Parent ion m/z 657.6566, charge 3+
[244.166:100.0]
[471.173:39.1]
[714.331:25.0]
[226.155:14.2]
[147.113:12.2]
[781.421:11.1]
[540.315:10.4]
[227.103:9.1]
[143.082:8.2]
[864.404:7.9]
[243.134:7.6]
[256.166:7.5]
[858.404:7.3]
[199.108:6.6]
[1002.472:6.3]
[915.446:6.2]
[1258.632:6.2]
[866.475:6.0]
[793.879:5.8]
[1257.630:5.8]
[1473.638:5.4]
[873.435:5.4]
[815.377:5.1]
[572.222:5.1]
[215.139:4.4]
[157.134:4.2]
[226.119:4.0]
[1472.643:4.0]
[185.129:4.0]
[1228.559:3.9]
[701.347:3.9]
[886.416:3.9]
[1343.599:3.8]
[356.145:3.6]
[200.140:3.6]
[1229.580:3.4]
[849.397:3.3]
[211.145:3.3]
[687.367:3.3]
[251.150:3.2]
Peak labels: y1 at 147.113; y2 at 244.166; y6 at 714.331; y7 at 815.377; y8 at 886.416; y14++ at 793.879; y15++ at 858.404; b2 at 143.082; b3 at 256.166; b12 at 1257.630; b16++ at 864.404; y2-H2O at 226.155; y15-H2O++ at 849.397; int AI-CO at 157.134; int AI at 185.129; int TP at 199.108; int AK at 200.140; int IE-CO at 215.139; int PE at 227.103; int IE at 243.134; int PEE at 356.145; int PEED at 471.173; b12 M+1 at 1258.632
Top candidate: AAIEDAKKEEATPEEDPK (0.90)
Modifications: none
Formula: C83H135N21O34
Theoretical neutral mass: 1969.9480 Da
Mass error: -0.0 ppm
Matched intensity: 77%
Bonds covered: 8 of 17
Neutral mass: 1969.948 Da

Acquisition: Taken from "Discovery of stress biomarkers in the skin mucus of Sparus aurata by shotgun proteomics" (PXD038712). organism=Sparus aurata. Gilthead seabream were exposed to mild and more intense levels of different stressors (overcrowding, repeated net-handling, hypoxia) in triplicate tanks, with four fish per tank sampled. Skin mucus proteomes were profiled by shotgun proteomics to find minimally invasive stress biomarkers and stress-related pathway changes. Protease for the digest: trypsin. For these measurements the instrument was Q Exactive.